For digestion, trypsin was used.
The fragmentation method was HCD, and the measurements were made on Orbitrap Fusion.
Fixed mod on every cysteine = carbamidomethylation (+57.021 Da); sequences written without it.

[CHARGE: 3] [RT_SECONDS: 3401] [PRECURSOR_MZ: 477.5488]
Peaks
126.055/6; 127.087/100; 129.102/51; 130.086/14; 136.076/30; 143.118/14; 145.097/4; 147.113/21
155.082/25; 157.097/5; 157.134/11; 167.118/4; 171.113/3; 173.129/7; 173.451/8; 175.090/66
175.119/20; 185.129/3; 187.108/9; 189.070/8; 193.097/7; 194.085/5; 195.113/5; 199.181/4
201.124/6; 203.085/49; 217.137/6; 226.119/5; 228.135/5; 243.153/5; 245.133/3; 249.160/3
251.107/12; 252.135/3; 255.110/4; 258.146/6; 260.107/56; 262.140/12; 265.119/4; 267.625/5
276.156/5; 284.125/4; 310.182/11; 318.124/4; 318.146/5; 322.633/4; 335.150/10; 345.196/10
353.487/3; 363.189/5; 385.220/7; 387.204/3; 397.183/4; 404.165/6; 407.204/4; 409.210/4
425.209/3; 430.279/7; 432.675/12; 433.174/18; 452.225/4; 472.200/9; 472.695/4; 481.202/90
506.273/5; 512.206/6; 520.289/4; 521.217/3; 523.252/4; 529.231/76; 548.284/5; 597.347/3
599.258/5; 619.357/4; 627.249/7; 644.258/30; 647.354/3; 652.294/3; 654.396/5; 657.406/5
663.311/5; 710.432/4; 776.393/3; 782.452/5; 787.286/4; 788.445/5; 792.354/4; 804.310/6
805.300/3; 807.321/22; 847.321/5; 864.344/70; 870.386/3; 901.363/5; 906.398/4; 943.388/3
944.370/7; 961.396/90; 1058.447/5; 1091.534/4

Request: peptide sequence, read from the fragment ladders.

The precursor appears at m/z 477.5488 with charge 3+; its neutral mass is 1429.625 Da.

y series (read from the C-terminus; start 19.018, water plus a proton):
y1 175.119: +156.101 = R
y2 335.150: +160.031 = C(+57.02)
y4 529.231: +194.081 = a gap that fits G + H (order open)
y5 644.258: +115.027 = D
y6 807.321: +163.063 = Y
y7 864.344: +57.023 = G
y8 961.396: +97.052 = P
y9 1058.447: +97.051 = P
Last y ion to MH+: 372.18 = a gap, not read here

b series | from N-terminus | start H+ (1.007):
b2 203.085: +202.078 = a gap that fits A + M, or D + S, or T + T (order open)
b3 260.107: +57.022 = G

From b 260.107, y 1058.447 and the neutral mass: 113.09 = L/I

Result: {202.078}GLPPGYD{194.081}CR, incomplete where a mass is shown. Leu and Ile weigh the same, so both are written L.

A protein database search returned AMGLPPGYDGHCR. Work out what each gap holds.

The gap of 202.078 is AM, calculated 202.078.
The gap of 194.081 is GH, calculated 194.080.
The peptide's calculated mass is 1429.623 Da.

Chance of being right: 99%
Assigned peaks:
| m/z | ion |
|---|---|
| 127.087 | internal-PG-CO |
| 136.076 | immonium Y |
| 143.118 | internal-GL-CO |
| 155.082 | internal-PG |
| 167.118 | internal-PP-CO |
| 171.113 | internal-GL |
| 175.090 | a2 |
| 175.119 | y1 |
| 189.070 | internal-MG |
| 195.113 | internal-PP |
| 203.085 | b2 |
| 252.135 | internal-PPG |
| 260.107 | b3 |
| 265.119 | y4++ |
| 318.124 | y2-NH3 |
| 318.146 | internal-PGY |
| 322.633 | y5++ |
| 335.150 | y2 |
| 404.165 | y6++ |
| 432.675 | y7++ |
| 433.174 | internal-PGYD |
| 481.202 | y8++ |
| 512.206 | y4-NH3 |
| 521.217 | y9-NH3++ |
| 529.231 | y4 |
| 644.258 | y5 |
| 807.321 | y6 |
| 847.321 | y7-NH3 |
| 864.344 | y7 |
| 943.388 | y8-H2O |
| 944.370 | y8-NH3 |
| 961.396 | y8 |
| 1058.447 | y9 |